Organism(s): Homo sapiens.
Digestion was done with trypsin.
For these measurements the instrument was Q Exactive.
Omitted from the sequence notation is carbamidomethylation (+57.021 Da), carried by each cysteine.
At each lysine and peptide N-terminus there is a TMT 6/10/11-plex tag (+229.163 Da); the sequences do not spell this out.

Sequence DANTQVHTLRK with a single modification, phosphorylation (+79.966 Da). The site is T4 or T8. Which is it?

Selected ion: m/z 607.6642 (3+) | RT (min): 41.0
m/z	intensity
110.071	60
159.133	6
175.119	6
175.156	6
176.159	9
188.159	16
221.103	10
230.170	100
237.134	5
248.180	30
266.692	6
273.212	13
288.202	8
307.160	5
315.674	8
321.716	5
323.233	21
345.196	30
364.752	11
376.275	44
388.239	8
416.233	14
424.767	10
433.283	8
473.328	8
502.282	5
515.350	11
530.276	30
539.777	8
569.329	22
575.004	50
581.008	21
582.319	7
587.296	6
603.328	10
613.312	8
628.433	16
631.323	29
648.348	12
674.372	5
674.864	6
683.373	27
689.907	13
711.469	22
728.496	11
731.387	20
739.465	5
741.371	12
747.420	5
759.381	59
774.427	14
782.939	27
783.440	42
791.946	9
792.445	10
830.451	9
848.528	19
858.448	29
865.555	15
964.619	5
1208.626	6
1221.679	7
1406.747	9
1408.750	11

The answer is T8, corresponding to DANTQVHT[Phospho]LRK. T8, not T4, is consistent with b4 at 631.323, b5 at 759.381 and b6 at 858.448.

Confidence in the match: confident
Assignments: y1 376.275 | y2 2+ 266.692 | y3 2+ 323.233 | b1 345.196 | b2 416.233 | b3 530.276 | b4 631.323 | b5 759.381 | b6 858.448 | y2-NH3 515.350 | y3-NH3 628.433 | y4-H3PO4 728.496 | y4-H3PO4 2+ 364.752 | y5-H3PO4 865.555 | y5-H3PO4 2+ 433.283 | y6-H3PO4 964.619 | y10-H3PO4 2+ 689.907 | b4-H2O 613.312 | b5-H2O 741.371 | b8-H3PO4 2+ 539.777 | b10-H3PO4 2+ 674.372 | a2 388.239 | a3 502.282 | a4 603.328 | a5 731.387 | a6 830.451 | parent-H3PO4 3+ 575.004 | int VH 237.134 | Imm-H 110.071 | cleaved tag 230.170